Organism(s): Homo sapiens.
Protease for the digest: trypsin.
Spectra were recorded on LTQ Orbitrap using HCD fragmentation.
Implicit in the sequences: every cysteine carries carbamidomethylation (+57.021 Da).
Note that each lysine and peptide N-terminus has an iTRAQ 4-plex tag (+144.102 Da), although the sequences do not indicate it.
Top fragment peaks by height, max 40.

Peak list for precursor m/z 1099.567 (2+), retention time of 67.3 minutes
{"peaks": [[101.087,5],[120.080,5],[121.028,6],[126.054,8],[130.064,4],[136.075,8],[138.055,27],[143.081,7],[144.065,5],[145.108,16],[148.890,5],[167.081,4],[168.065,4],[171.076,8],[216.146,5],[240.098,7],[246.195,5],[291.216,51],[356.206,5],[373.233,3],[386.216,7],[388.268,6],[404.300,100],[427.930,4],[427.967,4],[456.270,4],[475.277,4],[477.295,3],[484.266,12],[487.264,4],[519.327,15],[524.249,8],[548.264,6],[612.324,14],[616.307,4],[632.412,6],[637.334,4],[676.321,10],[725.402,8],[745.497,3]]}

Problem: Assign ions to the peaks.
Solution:
291.216  y1
404.300  y2
519.327  y3
632.412  y4
745.497  y5
548.264  b3
676.321  b4
356.206  b2-CH4SO
484.266  b3-CH4SO
612.324  b4-CH4SO
136.075  immonium Y
145.108  intact tag

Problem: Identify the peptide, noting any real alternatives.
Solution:
1. M(ox)QQQLDEYQELLDIK (99%)

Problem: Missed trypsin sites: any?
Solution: It has none.

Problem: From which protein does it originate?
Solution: Prelamin-A/C (LMNA, P02545), residues 352 to 366.

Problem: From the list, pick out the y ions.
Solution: y1, y2, y3, y4 and y5.